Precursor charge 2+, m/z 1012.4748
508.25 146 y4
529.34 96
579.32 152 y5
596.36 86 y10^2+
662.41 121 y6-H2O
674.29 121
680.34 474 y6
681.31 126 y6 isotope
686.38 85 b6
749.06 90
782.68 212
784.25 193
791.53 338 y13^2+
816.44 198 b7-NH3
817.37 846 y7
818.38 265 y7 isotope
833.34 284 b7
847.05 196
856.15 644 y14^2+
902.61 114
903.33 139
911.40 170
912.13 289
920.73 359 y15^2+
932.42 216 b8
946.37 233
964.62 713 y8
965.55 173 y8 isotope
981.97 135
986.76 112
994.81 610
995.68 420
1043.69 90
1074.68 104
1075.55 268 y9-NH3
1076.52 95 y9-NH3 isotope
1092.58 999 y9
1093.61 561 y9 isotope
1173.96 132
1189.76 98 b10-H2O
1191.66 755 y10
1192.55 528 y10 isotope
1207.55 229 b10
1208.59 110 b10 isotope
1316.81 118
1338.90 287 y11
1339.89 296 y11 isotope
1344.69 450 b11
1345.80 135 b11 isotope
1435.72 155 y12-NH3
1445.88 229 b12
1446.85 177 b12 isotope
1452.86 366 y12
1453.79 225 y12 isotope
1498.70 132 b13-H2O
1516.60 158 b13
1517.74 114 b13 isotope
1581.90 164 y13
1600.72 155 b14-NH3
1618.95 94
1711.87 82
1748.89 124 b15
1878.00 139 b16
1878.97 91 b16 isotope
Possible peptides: {"ALEEENFVQFHTATMEK": 0.99}
Formula: C89H134N22O30S
Theoretical neutral mass: 2022.9357 Da
Matched intensity: 77%
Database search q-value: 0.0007
From protein: DUF2188 domain-containing protein (NWMN_2406, A0A0H3KIU5)
Residues: 86-102
Precursor neutral mass: 2022.935 Da

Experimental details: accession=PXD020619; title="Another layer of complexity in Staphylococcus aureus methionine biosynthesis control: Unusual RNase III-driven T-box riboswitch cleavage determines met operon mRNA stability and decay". The sample under study is from Staphylococcus aureus subsp. aureus str. Newman. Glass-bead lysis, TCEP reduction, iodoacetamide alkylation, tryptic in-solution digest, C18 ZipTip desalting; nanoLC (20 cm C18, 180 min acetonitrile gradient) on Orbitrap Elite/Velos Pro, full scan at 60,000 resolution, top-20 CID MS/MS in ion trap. Conditions of this sample: strain: Newman; material: cells; medium: chemically defined medium without methionine; treatment: methionine addition after methionine deprivation; dose: 10 mM methionine. For digestion, trypsin was used. MS2 resolution: low (0.5 m/z tolerance).